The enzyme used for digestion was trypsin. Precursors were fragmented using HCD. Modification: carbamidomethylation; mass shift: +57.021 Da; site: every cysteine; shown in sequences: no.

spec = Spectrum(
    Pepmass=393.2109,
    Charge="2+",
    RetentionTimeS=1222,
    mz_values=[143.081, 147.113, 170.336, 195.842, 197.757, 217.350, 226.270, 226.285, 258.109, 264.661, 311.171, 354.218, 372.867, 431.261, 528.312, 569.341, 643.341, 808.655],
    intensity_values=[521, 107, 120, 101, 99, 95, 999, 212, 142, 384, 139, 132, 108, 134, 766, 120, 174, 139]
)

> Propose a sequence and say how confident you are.
1) AADPAAAAK, probability 0.98

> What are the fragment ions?
y1: 147.113
y5: 431.261
y6: 528.312
y6++: 264.661
y7: 643.341
b2: 143.081
b3: 258.109
int. PAAA: 311.171

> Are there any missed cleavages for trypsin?
Zero.